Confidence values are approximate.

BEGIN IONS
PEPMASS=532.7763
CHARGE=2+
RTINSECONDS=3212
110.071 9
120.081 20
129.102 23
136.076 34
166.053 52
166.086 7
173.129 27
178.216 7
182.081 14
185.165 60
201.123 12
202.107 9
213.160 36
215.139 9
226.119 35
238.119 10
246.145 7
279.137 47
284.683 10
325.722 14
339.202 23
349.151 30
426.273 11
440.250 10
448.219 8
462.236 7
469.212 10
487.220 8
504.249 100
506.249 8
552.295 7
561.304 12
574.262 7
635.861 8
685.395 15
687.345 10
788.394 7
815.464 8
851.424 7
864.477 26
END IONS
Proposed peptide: IVYGQPQLM(ox)
Confidence in the match: 0.99
Mods: oxidation on M9 | Molecular formula: C48H77N11O14S | Error: +0.8 ppm | Explained intensity: 62% | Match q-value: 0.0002 | Source protein: Clathrin heavy chain 1 (CLTC, Q00610) | Species: Homo sapiens | Neutral mass: 1063.538 Da | Residues the ladder does not order: I1-V2, Y3-Q5, P6-Q7
Peak labels: 136.08: imm. Y | 166.05: y1 | 185.17: a2 | 213.16: b2 | 215.14: y2-CH4SO | 226.12: int QP | 279.14: y2 | 339.20: int PQL | 349.15: int YGQ | 440.25: y4-CH4SO | 448.22: int VYGQ | 487.22: y4-NH3 | 504.25: y4 | 561.30: b5 | 788.39: y7-CH4SO

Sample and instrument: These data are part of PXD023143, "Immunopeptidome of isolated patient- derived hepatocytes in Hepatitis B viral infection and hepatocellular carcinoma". Biological source: Homo sapiens. The experiment did not involve protease digestion of the sample. For these measurements the instrument was Orbitrap Fusion Lumos and fragmentation was done by HCD.